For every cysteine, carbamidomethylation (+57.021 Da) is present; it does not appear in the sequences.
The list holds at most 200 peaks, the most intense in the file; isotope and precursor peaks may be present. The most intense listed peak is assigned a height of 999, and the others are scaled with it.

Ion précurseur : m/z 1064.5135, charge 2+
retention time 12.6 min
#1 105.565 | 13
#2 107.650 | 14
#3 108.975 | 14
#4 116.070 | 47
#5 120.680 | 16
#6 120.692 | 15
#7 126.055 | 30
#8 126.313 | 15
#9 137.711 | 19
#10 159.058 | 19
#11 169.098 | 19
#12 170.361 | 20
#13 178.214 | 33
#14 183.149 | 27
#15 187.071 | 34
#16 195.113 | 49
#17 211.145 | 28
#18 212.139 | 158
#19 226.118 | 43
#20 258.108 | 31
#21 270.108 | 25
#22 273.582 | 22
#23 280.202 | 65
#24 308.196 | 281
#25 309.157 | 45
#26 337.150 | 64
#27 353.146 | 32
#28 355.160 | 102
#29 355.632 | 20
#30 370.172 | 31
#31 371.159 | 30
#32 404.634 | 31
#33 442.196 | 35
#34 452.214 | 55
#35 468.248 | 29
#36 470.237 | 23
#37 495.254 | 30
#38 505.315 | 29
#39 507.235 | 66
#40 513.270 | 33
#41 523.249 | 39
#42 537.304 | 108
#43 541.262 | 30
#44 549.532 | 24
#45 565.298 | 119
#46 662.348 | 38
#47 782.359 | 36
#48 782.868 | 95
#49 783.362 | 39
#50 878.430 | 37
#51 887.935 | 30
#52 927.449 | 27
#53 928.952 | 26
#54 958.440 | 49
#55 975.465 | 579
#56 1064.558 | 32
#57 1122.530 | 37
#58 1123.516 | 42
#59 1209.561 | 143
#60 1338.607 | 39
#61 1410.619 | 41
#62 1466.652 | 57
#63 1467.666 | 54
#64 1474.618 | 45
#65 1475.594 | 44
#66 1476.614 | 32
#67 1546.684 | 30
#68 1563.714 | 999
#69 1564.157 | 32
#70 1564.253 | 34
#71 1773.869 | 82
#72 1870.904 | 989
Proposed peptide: EGAPPLPGAESFPGSQVMGSGR
Certainty: secure, 99%
Alternative assignments: none
Modified residues: none; Precursor mass error: +3.3 ppm; Observed mass: 2127.012 Da
Ion assignments: int AP at 169.098; int PL-CO at 183.149; b2 at 187.071; int PP at 195.113; int PL at 211.145; int GAP at 226.118; b3 at 258.108; int PPL at 308.196; b4-H2O at 337.150; b4 at 355.160; int PGSQ at 370.172; b5 at 452.214; y5 at 507.235; a6 at 537.304; b6 at 565.298; b7 at 662.348; y16++ at 782.359; y19-NH3++ at 927.449; y10-NH3 at 958.440; y10 at 975.465; y11 at 1122.530; y12 at 1209.561; y13 at 1338.607; y15 at 1466.652; y15 isotope at 1467.666; y16-NH3 at 1546.684; y16 at 1563.714; y18 at 1773.869; y19 at 1870.904

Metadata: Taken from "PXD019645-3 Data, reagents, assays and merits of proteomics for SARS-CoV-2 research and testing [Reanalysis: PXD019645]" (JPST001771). Recorded for this sample: material: cells. Proteins were cut into peptides with trypsin. Instrument = Orbitrap Fusion Lumos.